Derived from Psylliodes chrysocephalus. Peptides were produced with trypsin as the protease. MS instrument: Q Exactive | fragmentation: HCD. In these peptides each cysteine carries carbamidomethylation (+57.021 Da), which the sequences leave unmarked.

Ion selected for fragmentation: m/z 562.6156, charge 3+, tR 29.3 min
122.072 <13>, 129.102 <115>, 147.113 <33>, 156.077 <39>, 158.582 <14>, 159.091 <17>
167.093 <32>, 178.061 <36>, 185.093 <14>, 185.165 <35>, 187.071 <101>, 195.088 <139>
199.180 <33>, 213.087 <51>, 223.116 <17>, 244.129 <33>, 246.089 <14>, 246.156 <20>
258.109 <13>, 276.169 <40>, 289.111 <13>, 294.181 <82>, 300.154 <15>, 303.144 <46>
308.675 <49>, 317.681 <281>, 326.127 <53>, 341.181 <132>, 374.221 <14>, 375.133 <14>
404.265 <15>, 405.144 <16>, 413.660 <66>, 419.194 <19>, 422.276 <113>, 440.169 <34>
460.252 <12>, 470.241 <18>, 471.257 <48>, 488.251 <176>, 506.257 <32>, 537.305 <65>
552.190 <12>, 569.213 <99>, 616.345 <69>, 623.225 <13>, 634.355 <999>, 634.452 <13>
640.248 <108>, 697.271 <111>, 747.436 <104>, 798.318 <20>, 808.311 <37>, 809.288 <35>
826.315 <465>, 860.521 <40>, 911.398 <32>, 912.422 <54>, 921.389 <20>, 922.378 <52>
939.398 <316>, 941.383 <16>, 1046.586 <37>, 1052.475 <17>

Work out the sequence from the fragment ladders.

With m/z 562.6156 and charge 3+, the precursor has a neutral mass of 1684.825 Da.

The y ions, taken from the C-terminus, build up from water plus a proton (19.018):
y1 147.113: +128.095 = K
y2 294.181: +147.068 = F
y3 422.276: +128.095 = K
y4 537.305: +115.029 = D
y5 634.355: +97.050 = P
y6 747.436: +113.081 = L/I
y7 860.521: +113.085 = L/I
y(n) 1046.586: +186.065 = a gap (could be W, or A + D, or E + G, in either order)
Gap between the last y ion and the whole peptide (MH+): 639.25 = an unread stretch

b fragments, read from the N-terminus, starting with one proton (1.007):
b2 195.088: +194.081 = a gap (could be G + H, in either order)
b3 326.127: +131.039 = M
b4 440.169: +114.042 = N
b5 569.213: +129.044 = E
b6 640.248: +71.035 = A
b7 697.271: +57.023 = G
b8 826.315: +129.044 = E
b9 939.398: +113.083 = L/I
b10 1052.475: +113.077 = L/I

That gives [gap 194.081]MNEAGELLPDKFK; these steps do not settle the rest. Leu and Ile weigh the same, so both are written L.

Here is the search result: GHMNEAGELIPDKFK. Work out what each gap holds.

The gap of 194.081 is GH, calculated 194.080.
Peptide mass: 1684.824 Da (calculated).

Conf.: confident
Identified fragments: 129.10 y1-18, 147.11 y1, 167.09 a2, 185.09 int. PD-28, 187.07 int. GE, 195.09 b2, 213.09 int. PD, 244.13 int. DK, 246.09 int. MN, 258.11 int. EAG, 276.17 y2-18, 294.18 y2, 300.15 int. GEL, 308.68 y5-18^2, 317.68 y5^2, 326.13 b3, 341.18 int. PDK, 374.22 y6^2, 375.13 int. MNE, 404.27 y3-18, 405.14 b8-17^2, 413.66 b8^2, 422.28 y3, 440.17 b4, 488.25 int. PDKF, 537.31 y4, 552.19 b5-17, 569.21 b5, 616.35 y5-18, 623.23 b6-17, 634.36 y5, 640.25 b6, 697.27 b7, 747.44 y6, 798.32 a8, 808.31 b8-18, 809.29 b8-17, 826.32 b8, 860.52 y7, 911.40 a9, 921.39 b9-18, 922.38 b9-17, 939.40 b9, 1046.59 y9, 1052.48 b10